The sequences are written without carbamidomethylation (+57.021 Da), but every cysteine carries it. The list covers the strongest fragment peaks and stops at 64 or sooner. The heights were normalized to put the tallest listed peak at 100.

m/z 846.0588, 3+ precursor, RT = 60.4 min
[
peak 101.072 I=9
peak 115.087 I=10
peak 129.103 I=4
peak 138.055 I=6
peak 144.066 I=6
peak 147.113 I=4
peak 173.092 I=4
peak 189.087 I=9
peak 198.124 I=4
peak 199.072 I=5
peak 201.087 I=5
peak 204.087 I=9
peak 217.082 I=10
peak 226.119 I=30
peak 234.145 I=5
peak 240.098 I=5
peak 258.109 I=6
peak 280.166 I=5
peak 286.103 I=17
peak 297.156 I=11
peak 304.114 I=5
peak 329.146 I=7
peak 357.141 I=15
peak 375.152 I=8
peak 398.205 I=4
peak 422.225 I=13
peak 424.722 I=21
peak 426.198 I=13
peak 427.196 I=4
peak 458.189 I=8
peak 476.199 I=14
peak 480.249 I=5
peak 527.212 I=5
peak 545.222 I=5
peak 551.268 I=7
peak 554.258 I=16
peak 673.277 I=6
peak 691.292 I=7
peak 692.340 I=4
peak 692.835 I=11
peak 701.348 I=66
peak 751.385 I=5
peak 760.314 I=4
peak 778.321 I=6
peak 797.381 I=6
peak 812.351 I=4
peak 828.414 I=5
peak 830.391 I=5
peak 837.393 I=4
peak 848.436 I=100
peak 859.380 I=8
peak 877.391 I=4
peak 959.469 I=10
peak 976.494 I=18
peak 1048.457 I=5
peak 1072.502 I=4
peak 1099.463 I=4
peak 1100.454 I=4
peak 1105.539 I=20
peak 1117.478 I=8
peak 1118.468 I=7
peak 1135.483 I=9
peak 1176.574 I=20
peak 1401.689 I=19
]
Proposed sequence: DTSATSQSVNGSPQAEQPSLESTSK [very high]
Error: -1.1 ppm | Bonds covered: 18 of 24 | Protein match: Zinc finger C3HC-type protein 1 (ZC3HC1, Q86WB0) | Taxon: Homo sapiens | Measured neutral mass: 2535.155 Da
Assigned peaks:
[
peak 101.072 I=9 <Imm-Q>
peak 115.087 I=10 <?>
peak 129.103 I=4 <y1-18>
peak 138.055 I=6 <?>
peak 144.066 I=6 <?>
peak 147.113 I=4 <y1>
peak 173.092 I=4 <AT internal>
peak 189.087 I=9 <a2>
peak 198.124 I=4 <PQ-28 internal>
peak 199.072 I=5 <b2-18>
peak 201.087 I=5 <AE internal>
peak 204.087 I=9 <?>
peak 217.082 I=10 <b2>
peak 226.119 I=30 <PQ internal>
peak 234.145 I=5 <y2>
peak 240.098 I=5 <EQ-18 internal>
peak 258.109 I=6 <EQ internal>
peak 280.166 I=5 <?>
peak 286.103 I=17 <b3-18>
peak 297.156 I=11 <PQA internal>
peak 304.114 I=5 <b3>
peak 329.146 I=7 <QAE internal>
peak 357.141 I=15 <b4-18>
peak 375.152 I=8 <b4>
peak 398.205 I=4 <?>
peak 422.225 I=13 <y4>
peak 424.722 I=21 <y8^2>
peak 426.198 I=13 <PQAE internal>
peak 427.196 I=4 <?>
peak 458.189 I=8 <b5-18>
peak 476.199 I=14 <b5>
peak 480.249 I=5 <?>
peak 527.212 I=5 <?>
peak 545.222 I=5 <b6-18>
peak 551.268 I=7 <y5>
peak 554.258 I=16 <PQAEQ internal>
peak 673.277 I=6 <b7-18>
peak 691.292 I=7 <b7>
peak 692.340 I=4 <y13-18^2>
peak 692.835 I=11 <y13-17^2>
peak 701.348 I=66 <y13^2>
peak 751.385 I=5 <y7>
peak 760.314 I=4 <b8-18>
peak 778.321 I=6 <b8>
peak 797.381 I=6 <?>
peak 812.351 I=4 <?>
peak 828.414 I=5 <?>
peak 830.391 I=5 <y16^2>
peak 837.393 I=4 <?>
peak 848.436 I=100 <y8>
peak 859.380 I=8 <b9-18>
peak 877.391 I=4 <b9>
peak 959.469 I=10 <y9-17>
peak 976.494 I=18 <y9>
peak 1048.457 I=5 <b11>
peak 1072.502 I=4 <y21-18^2>
peak 1099.463 I=4 <?>
peak 1100.454 I=4 <?>
peak 1105.539 I=20 <y10>
peak 1117.478 I=8 <b12-18>
peak 1118.468 I=7 <b12-17>
peak 1135.483 I=9 <b12>
peak 1176.574 I=20 <y11>
peak 1401.689 I=19 <y13>
]

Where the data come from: Sample organism: Homo sapiens. Sample conditions: material: cells; strain: 143B.TK- and its rho0 derivative (mixed); method: SILAC labelling, Q Exactive; silac mix: rho0 cells versus parental 143B.TK- cells. Protein cleavage by trypsin. Fragmentation by HCD.